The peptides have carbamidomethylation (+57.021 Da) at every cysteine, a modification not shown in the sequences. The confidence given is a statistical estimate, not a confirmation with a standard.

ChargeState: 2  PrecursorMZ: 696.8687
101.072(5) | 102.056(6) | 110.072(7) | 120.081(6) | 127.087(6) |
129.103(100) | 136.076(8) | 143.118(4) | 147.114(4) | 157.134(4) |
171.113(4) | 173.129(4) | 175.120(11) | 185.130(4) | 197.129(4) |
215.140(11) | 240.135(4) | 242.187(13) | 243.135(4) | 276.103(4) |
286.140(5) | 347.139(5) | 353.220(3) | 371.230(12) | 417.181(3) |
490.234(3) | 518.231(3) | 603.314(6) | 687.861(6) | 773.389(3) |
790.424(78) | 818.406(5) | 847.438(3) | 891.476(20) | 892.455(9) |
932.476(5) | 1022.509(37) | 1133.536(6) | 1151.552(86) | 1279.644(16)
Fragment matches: 102.06 -> Imm-E | 136.08 -> Imm-Y | 143.12 -> internal IG-CO | 171.11 -> internal IG | 175.12 -> y1 | 242.19 -> b2 | 353.22 -> b3-H2O | 371.23 -> b3 | 490.23 -> internal KEMT | 603.31 -> b5 | 687.86 -> precursor-H2O^2 | 773.39 -> y7-NH3 | 790.42 -> y7 | 891.48 -> y8 | 1022.51 -> y9 | 1133.54 -> y10-H2O | 1151.55 -> y10 | 1279.64 -> y11
Sequences that fit: {"LKEMTPANYIGR": "99%"}
Mass error: -0.2 ppm
Intensity explained: 61%
Bonds covered: 6 of 11
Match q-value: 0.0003
Neutral mass: 1391.723 Da

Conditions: The sample was obtained from Enterobacter cloacae. Recorded for this sample: strain: ATCC 23355; material: cell lysate; extract: streptavidin enrichment of click-labelled proteins. Peptides were generated by digestion with trypsin. Acquired on Q Exactive Plus. These are deconvoluted peaks, so an ion of higher charge, the precursor included, can appear at its 1+ m/z.